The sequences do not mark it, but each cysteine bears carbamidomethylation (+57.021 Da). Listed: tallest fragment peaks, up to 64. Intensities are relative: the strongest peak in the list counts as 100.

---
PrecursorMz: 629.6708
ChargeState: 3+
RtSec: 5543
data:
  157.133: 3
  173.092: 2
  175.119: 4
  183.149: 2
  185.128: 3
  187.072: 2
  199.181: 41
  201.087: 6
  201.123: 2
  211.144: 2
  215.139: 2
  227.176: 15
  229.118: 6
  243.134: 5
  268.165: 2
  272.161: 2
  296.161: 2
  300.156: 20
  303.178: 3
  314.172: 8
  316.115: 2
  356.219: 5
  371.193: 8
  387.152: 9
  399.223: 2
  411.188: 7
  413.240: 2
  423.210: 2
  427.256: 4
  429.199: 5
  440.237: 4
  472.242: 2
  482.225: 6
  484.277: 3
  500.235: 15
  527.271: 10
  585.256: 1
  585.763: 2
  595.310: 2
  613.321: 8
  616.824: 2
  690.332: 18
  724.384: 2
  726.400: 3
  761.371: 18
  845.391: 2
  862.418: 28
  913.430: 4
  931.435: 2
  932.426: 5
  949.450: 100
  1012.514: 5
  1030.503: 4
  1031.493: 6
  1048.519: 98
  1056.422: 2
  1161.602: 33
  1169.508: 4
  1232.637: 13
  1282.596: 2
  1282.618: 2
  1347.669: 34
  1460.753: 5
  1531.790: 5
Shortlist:
* IIEAIDAIVSTAYSHQR | 99%
Chemical formula: C83H135N23O27
Precursor mass error: +0.4 ppm
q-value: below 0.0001
Assignments: 157.133 [int(AI-CO)]; 173.092 [int(TA)]; 175.119 [y1]; 185.128 [int(AI)]; 187.072 [int(DA)]; 199.181 [a2]; 201.087 [int(EA)]; 201.123 [int(ID-CO)]; 215.139 [int(IE-CO)]; 227.176 [b2]; 229.118 [int(ID)]; 243.134 [int(IE)]; 296.161 [int(IEA-H2O)]; 300.156 [int(AID)]; 303.178 [y2]; 314.172 [int(IEA)]; 356.219 [b3]; 371.193 [int(AIDA)]; 399.223 [int(DAIV)]; 413.240 [int(IDAI)]; 423.210 [y3-NH3]; 427.256 [b4]; 429.199 [int(EAID)]; 440.237 [y3]; 527.271 [y4]; 616.824 [y11++]; 690.332 [y5]; 726.400 [b7]; 761.371 [y6]; 845.391 [y7-NH3]; 862.418 [y7]; 931.435 [y8-H2O]; 932.426 [y8-NH3]; 949.450 [y8]; 1030.503 [y9-H2O]; 1031.493 [y9-NH3]; 1048.519 [y9]; 1161.602 [y10]; 1232.637 [y11]; 1347.669 [y12]; 1460.753 [y13]; 1531.790 [y14]

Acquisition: Experimental condition: organism: Cuerna striata; material: spermatostyles (pooled from several males); extract: SDS-PAGE gel slice, in-gel tryptic digest; fraction: gel slice 2. The protease used was trypsin. Mass spectrometer: Orbitrap Fusion Lumos.